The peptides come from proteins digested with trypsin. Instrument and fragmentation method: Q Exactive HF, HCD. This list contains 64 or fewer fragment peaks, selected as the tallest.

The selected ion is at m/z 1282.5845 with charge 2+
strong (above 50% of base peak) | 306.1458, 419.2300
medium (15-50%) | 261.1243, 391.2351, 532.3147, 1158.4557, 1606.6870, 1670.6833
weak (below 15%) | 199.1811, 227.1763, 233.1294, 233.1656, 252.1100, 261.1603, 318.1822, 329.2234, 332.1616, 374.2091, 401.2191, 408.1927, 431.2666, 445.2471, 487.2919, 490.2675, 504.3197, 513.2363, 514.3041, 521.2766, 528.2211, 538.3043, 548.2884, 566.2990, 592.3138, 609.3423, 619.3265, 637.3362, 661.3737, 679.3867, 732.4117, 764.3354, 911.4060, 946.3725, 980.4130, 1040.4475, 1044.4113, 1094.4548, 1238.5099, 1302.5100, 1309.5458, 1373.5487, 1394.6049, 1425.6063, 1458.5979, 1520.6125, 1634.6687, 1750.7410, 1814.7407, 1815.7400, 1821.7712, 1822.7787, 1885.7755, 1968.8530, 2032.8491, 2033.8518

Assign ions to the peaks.
y4 = 513.24, y6 = 764.34, y7 = 911.41, y8 = 1040.45, y10 = 1302.51, y12 = 1458.60, y14 = 1670.68, y16 = 1814.74, y17 = 1885.78, y18 = 2032.85, b3 = 306.15, b4 = 419.23, b5 = 532.31, b6 = 679.39, y10-CH4SO = 1238.51, y12-CH4SO = 1394.60, y14-CH4SO = 1606.69, y16-CH4SO = 1750.74, y17-CH4SO = 1821.77, y18-CH4SO = 1968.85, b4-H2O = 401.22, b5-H2O = 514.30, b6-H2O = 661.37, b7-H2O = 732.41, a4 = 391.24, a5 = 504.32, int. II-CO = 199.18, int. II = 227.18, int. PY-CO = 233.13, int. FI-CO = 233.17, int. HN = 252.11, int. PY = 261.12, int. FI = 261.16, int. GFI = 318.18, int. PYA = 332.16, int. GFII = 431.27, int. EFHN = 528.22, y16 13C = 1815.74, y17-CH4SO 13C = 1822.78, y18 13C = 2033.85

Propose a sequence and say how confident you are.
TGFIIFAGSPDGVM[+15.9949]DEFHNPYAY
Posterior probability: 99%
Other contenders: none close